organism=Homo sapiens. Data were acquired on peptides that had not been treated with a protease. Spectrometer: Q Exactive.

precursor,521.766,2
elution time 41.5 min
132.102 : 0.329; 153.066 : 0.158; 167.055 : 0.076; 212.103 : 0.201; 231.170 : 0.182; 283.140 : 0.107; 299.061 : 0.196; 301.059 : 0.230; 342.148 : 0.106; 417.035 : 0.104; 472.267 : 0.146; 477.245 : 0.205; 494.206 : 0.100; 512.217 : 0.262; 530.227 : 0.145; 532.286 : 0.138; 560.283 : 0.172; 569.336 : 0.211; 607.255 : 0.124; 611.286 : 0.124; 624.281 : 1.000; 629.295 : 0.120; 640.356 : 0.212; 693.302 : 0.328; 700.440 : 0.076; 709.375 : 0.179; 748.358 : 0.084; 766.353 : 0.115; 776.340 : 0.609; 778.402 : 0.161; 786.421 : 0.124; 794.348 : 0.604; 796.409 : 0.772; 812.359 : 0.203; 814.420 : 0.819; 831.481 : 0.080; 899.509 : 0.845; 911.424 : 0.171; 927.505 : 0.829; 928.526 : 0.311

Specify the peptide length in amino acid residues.
It contains 10 residues.

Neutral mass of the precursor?
A neutral mass of 1041.517 Da follows from (m/z − 1.00728) × 2.

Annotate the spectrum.
132.102 y1; 231.170 y2; 212.103 b2; 283.140 b3; 477.245 b5; 624.281 b6; 812.359 b8; 911.424 b9; 560.283 b6-CH4SO; 607.255 b6-NH3; 693.302 b7-H2O; 748.358 b8-CH4SO; 794.348 b8-H2O; 342.148 internal PPM(ox); 530.227 internal PPM(ox)ST; 629.295 internal PPM(ox)STV

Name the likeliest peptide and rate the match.
  NPAPPM(ox)STVI [99%]

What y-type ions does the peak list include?
y1 and y2.

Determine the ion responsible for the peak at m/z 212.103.
At m/z 212.103 the ion is b2, which denotes the first 2 residues (NP), charge 1+.